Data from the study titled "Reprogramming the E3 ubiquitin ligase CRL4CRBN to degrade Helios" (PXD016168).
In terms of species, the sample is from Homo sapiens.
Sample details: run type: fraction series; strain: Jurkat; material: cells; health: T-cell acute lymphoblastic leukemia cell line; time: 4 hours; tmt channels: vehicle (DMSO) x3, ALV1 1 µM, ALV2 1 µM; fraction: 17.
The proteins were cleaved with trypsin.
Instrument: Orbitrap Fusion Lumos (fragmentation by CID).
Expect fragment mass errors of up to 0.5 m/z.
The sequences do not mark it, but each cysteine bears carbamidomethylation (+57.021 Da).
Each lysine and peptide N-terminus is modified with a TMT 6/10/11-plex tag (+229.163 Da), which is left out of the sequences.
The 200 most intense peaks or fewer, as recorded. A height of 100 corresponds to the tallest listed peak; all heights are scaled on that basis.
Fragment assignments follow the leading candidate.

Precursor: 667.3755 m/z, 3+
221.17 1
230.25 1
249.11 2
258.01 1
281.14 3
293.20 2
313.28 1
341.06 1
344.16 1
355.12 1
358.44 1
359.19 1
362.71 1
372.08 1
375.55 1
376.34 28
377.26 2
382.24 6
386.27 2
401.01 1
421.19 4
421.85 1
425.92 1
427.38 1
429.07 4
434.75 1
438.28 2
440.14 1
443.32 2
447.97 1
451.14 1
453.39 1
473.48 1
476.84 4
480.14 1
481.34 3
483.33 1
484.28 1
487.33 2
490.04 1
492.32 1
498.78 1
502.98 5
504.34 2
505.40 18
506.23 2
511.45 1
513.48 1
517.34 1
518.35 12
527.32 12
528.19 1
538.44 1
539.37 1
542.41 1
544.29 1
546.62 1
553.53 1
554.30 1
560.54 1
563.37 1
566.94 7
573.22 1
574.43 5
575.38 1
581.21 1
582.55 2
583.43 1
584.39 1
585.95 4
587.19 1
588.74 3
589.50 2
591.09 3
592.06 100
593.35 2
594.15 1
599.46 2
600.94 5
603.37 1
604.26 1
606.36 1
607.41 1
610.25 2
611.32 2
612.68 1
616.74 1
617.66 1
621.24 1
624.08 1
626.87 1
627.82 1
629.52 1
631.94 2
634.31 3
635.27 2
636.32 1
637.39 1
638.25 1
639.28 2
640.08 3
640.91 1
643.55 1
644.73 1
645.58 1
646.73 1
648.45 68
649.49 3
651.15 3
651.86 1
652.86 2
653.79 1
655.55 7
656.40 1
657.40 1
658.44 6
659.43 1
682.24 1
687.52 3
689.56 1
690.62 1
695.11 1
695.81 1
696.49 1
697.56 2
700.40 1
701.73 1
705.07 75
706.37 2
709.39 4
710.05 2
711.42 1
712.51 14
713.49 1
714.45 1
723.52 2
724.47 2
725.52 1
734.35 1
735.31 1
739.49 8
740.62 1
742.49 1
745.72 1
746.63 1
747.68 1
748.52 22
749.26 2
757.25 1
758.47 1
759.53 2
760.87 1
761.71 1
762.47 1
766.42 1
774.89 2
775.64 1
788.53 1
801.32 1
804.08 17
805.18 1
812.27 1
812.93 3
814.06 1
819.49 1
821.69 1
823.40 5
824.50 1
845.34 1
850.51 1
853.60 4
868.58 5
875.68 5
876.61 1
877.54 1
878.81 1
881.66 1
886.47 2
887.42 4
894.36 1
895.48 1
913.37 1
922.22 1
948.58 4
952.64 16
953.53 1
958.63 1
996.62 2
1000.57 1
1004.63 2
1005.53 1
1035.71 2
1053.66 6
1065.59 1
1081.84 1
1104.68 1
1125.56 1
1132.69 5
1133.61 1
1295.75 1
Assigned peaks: 376.34 -> y1 +K | 505.40 -> y2 +E | 868.58 -> y5 +YLS | 712.51 -> b6 | 875.68 -> b7 +Y | 438.28 -> b7^2 | 1004.63 -> b8 +E | 502.98 -> b8^2 | 1132.69 -> b9 +Q | 566.94 -> b9^2 | 648.45 -> b10^2 +Y | 705.07 -> b11^2 +L | 748.52 -> b12^2 +S | 812.93 -> b13^2 +E | 574.43 -> y3-H2O | 687.52 -> y4-H2O | 739.49 -> b12-H2O^2 | 804.08 -> b13-H2O^2 | 377.26 -> y1 13C | 506.23 -> y2 13C | 575.38 -> y3-H2O 13C | 713.49 -> b6 13C | 876.61 -> b7 13C | 1005.53 -> b8 13C | 1133.61 -> b9 13C
First choice: AAAVGIYEQYLSEK
Confidence in the match: near certain
PTMs: only the fixed ones
Mass error: +0.7 ppm
Matched intensity: 44%
Bonds covered: 8 of 13
Organism: Homo sapiens
Measured neutral mass: 1999.105 Da
Order not fixed by the main ion series: A1-I6